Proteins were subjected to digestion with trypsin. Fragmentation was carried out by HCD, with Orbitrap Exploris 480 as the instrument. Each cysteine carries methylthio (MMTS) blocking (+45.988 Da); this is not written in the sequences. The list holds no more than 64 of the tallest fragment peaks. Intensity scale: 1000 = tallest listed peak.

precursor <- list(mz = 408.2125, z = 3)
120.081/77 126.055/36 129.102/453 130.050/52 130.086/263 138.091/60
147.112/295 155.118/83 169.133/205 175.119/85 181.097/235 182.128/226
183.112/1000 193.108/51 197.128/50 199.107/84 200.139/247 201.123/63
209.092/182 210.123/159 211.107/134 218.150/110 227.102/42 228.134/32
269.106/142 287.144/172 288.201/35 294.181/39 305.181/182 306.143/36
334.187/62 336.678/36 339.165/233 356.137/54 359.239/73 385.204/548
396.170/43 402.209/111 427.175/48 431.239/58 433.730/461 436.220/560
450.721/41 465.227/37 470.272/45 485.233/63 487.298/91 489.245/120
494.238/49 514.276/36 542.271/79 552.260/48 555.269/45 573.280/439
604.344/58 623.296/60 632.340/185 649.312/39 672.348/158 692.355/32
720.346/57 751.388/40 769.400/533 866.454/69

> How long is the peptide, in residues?
11 residues long.

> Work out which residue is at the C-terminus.
K = lysine.

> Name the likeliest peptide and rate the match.
QVEPPVHMSAK
Certainty: 99%
Not ruled out: -

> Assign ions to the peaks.
- y1 +K, 147.112
- y2 +A, 218.150
- y3 +S, 305.181
- y4 +M, 436.220
- y5 +H, 573.280
- y5++, 287.144
- y6 +V, 672.348
- y6++, 336.678
- y7 +P, 769.400
- y7++, 385.204
- y8 +P, 866.454
- y8++, 433.730
- b2 +QV, 228.134
- y1-H2O, 129.102
- y1-NH3, 130.086
- y2-NH3, 201.123
- y5-H2O, 555.269
- y7-H2O, 751.388
- y9-H2O++, 489.245
- b2-H2O, 210.123
- b2-NH3, 211.107
- b3-H2O, 339.165
- b6-H2O, 632.340
- b8-H2O++, 450.721
- b9-H2O++, 494.238
- a2, 200.139
- precursor-H2O+++, 402.209
- PV-CO internal, 169.133
- PV internal, 197.128
- EP-CO internal, 199.107
- EP-H2O internal, 209.092
- EP internal, 227.102
- HM internal, 269.106
- PPV internal, 294.181
- PVH internal, 334.187
- HMS internal, 356.137
- HMSA internal, 427.175
- PPVH internal, 431.239
- PVHM internal, 465.227
- PVHMS internal, 552.260
- PVHMSA internal, 623.296
- PPVHMS internal, 649.312

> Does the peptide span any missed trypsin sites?
Zero.

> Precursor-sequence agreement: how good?
m/z (calc) = 408.2131; error = -1.6 ppm.

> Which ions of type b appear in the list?
b2.

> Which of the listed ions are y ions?
y1, y2, y3, y4, y5, y6, y7 and y8.